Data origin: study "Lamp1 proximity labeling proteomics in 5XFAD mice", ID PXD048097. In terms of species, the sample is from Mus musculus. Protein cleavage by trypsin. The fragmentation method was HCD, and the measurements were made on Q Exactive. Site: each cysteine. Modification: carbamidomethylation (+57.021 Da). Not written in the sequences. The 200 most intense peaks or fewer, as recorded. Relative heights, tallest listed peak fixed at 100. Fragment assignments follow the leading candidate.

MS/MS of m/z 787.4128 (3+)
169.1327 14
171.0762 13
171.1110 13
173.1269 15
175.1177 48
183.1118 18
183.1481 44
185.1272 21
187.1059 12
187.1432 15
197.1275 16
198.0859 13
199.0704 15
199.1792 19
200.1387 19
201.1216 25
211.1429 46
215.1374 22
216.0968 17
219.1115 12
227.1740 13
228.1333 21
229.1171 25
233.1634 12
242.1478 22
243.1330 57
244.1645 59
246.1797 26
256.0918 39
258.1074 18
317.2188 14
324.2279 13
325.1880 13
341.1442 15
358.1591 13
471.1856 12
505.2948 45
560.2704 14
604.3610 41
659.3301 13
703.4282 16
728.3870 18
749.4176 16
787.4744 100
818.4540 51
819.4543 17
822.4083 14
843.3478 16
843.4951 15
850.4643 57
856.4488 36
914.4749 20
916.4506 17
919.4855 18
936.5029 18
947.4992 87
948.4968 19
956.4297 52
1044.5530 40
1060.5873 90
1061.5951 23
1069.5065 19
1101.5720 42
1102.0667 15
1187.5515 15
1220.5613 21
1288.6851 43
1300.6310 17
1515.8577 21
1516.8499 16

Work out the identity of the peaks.
ion	m/z
y2	246.1797
y3	317.2188
y5	505.2948
y6	604.3610
y7	703.4282
y8	818.4540
y9	947.4992
y10	1060.5873
y12	1288.6851
y14	1515.8577
y17^2	936.5029
y21^2	1101.5720
b12	1187.5515
b13	1300.6310
y14-H2O^2	749.4176
b3-H2O	256.0918
b6-H2O	471.1856
int. SGA-H2O	198.0859
int. SGA	216.0968
int. LED	358.1591
y8 isotope	819.4543
y9 isotope	948.4968
y10 isotope	1061.5951
y21^2 isotope	1102.0667
y14 isotope	1516.8499

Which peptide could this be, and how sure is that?
  GTDSGAQEVVKDILEDVVTSAVK (almost certain)